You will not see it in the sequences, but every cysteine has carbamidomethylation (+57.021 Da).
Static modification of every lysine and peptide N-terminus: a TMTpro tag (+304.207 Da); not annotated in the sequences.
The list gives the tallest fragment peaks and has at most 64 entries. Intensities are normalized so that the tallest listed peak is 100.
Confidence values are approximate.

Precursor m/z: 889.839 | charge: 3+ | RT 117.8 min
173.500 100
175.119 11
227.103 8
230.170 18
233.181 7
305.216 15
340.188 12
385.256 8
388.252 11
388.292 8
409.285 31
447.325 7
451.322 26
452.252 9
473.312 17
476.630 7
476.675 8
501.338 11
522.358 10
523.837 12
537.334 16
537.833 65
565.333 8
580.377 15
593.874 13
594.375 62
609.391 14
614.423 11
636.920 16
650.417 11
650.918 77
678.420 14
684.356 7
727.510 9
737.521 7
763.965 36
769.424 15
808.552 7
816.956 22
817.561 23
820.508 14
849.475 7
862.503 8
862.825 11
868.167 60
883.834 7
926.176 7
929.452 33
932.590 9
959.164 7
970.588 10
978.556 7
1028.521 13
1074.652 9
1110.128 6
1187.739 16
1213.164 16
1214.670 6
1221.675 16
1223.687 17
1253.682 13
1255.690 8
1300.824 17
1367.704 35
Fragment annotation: 451.322 is y1 +K; 522.358 is y2 +A; 609.391 is y3 +S; 769.424 is y4 +C; 929.452 is y5 +C; 1028.521 is y6 +V; 1367.704 is y9 +PEL; 684.356 is y9++; 737.521 is b1 +K; 808.552 is b2 +A; 473.312 is b3++ +H; 1074.652 is b4 +E; 537.833 is b4++; 1187.739 is b5 +I; 594.375 is b5++; 1300.824 is b6 +L; 650.918 is b6++; 763.965 is b8++ +PE; 820.508 is b9++ +L; 883.834 is parent-H2O+++; 227.103 is PE internal; 340.188 is LPE internal; 305.216 is tag ion
Putative peptide: KAHEILPELVCCSAK [99%]
Mods: only the fixed ones
Elemental formula: C99[13C]21H202N24[15N]6O32S2
Calculated monoisotopic mass: 2666.5069 Da
Intensity explained: 46%
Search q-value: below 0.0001
Order not shown by the fragments: P7-E8

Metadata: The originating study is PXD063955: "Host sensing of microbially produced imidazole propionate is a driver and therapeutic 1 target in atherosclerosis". This one is from Mus musculus. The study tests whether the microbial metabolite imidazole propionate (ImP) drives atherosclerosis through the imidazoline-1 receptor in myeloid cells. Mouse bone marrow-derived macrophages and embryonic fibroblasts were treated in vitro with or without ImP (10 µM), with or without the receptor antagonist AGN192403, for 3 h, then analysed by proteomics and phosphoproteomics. For digestion, trypsin was used. Note that the data were acquired on Orbitrap Fusion with HCD fragmentation.